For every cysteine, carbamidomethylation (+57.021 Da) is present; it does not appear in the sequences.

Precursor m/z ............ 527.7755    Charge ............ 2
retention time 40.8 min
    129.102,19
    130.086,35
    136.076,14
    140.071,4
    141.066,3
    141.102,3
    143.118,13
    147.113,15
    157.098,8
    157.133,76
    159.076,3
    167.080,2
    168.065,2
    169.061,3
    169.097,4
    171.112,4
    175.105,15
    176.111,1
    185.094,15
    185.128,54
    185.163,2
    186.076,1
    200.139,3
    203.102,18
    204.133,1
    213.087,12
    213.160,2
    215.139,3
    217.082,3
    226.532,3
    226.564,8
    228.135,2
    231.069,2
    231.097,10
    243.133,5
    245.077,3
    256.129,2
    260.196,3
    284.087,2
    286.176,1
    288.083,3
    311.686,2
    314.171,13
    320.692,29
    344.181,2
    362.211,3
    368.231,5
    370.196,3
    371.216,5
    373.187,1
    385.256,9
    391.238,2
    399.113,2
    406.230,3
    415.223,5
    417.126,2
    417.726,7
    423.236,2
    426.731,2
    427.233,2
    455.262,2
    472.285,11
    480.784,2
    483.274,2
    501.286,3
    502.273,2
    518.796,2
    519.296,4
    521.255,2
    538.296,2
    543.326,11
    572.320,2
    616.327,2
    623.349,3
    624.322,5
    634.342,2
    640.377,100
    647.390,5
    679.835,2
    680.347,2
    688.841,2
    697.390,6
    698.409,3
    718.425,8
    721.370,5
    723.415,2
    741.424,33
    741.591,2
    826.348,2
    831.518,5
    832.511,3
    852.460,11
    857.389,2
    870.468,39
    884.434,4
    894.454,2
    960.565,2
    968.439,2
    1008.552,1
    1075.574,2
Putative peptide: GIYSLDGTTK
ID confidence: likely
Annotated peaks: 147.113 [y1], 406.230 [y4], 521.255 [y5], 634.342 [y6], 721.370 [y7], 884.434 [y8], 171.112 [b2], 129.102 [y1-H2O], 130.086 [y1-NH3], 616.327 [y6-H2O], 143.118 [a2], 136.076 [immonium Y]

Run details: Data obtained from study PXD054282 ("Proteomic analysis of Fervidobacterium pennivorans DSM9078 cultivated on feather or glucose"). Sample organism: Fervidobacterium pennivorans DSM 9078. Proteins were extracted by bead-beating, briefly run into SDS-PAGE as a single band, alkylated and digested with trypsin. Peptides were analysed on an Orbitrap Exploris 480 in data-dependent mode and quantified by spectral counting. Sample details: strain: DSM 9078; genome: CP003260. Cleavage enzyme: trypsin. The instrument in this experiment was Orbitrap Exploris 480.